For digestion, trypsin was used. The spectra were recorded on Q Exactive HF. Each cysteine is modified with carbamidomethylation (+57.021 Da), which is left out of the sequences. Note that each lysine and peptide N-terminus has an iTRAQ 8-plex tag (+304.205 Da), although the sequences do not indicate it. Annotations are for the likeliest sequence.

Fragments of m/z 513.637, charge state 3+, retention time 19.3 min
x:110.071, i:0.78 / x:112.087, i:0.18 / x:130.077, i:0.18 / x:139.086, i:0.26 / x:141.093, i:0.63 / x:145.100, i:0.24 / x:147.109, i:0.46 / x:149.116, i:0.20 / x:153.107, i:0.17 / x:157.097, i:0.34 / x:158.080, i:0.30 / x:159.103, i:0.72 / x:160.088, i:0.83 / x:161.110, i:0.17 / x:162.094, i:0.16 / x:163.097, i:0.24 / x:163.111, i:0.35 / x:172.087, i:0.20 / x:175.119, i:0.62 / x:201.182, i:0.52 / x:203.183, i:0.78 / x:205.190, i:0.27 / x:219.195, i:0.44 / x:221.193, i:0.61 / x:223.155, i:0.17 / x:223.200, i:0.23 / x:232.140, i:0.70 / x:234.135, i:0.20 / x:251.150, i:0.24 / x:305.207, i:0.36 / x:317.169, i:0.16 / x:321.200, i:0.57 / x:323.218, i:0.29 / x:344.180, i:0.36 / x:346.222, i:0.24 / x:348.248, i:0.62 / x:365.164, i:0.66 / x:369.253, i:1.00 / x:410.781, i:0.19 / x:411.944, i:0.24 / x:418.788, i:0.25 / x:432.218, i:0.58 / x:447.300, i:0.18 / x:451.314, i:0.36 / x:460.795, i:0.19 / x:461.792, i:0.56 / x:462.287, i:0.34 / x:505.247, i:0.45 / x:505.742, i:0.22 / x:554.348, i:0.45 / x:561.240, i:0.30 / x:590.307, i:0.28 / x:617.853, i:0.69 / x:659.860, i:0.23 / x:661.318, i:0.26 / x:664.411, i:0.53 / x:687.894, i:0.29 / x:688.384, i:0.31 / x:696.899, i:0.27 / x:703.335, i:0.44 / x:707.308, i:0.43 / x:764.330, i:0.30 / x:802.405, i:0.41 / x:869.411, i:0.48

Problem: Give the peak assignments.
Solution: y1 at 175.119 | y2 at 232.140 | y4 at 432.218 | y7 at 703.335 | y8 at 802.405 | b1++ at 369.253 | b2++ at 418.788 | b3++ at 447.300 | b5++ at 554.348 | y3-H2O++ at 172.087 | Imm-R-NH3 at 112.087

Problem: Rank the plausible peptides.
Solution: KVGVDAEGR 0.98

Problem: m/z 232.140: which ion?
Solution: For m/z 232.140, the assignment is y2: the last 2 residues (GR), charge 1+.

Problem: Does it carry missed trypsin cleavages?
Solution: Total missed: 1 (after K1).

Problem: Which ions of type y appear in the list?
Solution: y1, y2, y4, y7 and y8.